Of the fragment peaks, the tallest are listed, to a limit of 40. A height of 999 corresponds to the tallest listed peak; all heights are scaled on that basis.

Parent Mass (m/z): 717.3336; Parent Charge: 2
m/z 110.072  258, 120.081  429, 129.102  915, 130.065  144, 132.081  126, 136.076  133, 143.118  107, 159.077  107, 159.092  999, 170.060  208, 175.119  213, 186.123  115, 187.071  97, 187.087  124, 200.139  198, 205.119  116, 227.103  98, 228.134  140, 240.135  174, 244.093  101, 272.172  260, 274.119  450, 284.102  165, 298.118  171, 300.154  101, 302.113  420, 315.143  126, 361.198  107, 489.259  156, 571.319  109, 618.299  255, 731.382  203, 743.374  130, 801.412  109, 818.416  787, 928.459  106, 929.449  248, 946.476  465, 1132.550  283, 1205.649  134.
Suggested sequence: DWWQSIEQWR [0.99]
Formula: C67H88N18O18 | Theoretical neutral mass: 1432.6524 Da | Precursor error: +0.2 ppm | Cleavages seen: 8 of 9 | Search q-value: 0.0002 | Observed mass: 1432.653 Da | Residues whose order the peaks leave open: D1-W2
Marked peaks: 175.119 [y1 +R]; 361.198 [y2 +W]; 489.259 [y3 +Q]; 618.299 [y4 +E]; 731.382 [y5 +I]; 818.416 [y6 +S]; 946.476 [y7 +Q]; 1132.550 [y8 +W]; 302.113 [b2 +DW]; 928.459 [y7-H2O]; 929.449 [y7-NH3]; 284.102 [b2-H2O]; 274.119 [a2]; 315.143 [int. WQ]; 159.092 [Imm-W]

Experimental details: The sample was digested using trypsin. Instrument used: Q Exactive. Fragmentation used: HCD.